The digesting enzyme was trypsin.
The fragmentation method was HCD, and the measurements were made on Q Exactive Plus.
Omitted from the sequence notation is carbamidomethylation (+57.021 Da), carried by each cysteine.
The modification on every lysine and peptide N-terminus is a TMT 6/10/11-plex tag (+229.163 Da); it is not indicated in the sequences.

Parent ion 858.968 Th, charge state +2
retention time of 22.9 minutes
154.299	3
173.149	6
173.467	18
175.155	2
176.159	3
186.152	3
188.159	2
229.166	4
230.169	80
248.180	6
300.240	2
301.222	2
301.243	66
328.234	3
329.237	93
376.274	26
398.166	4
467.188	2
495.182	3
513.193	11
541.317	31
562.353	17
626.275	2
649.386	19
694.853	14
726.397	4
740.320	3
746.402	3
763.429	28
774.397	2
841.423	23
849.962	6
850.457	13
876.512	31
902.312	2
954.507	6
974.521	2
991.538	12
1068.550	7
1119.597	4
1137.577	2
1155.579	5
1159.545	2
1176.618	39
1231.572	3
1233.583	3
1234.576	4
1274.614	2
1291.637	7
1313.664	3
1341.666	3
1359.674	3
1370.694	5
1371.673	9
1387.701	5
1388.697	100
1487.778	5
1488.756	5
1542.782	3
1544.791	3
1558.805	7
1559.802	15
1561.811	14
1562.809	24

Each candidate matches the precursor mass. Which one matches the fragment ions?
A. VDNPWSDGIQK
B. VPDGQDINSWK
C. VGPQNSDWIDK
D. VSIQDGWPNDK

B fits best. Matched b and y fragment ions: 6 for A, 19 for B, 5 for C and 5 for D.

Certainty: very high, 99%
Fragment matches: {"376.274": "y1", "562.353": "y2", "649.386": "y3", "763.429": "y4", "876.512": "y5", "991.538": "y6", "1119.597": "y7", "1176.618": "y8", "1291.637": "y9", "1388.697": "y10", "694.853": "y10++", "329.237": "b1", "541.317": "b3", "726.397": "b5", "841.423": "b6", "954.507": "b7", "1068.550": "b8", "1155.579": "b9", "1341.666": "b10", "746.402": "y4-NH3", "1274.614": "y9-NH3", "1370.694": "y10-H2O", "1371.673": "y10-NH3", "1137.577": "b9-H2O", "301.243": "a1", "1313.664": "a10", "849.962": "p-H2O++", "850.457": "p-NH3++", "398.166": "int(PDGQ)", "513.193": "int(PDGQD)", "626.275": "int(PDGQDI)", "230.169": "cleaved tag"}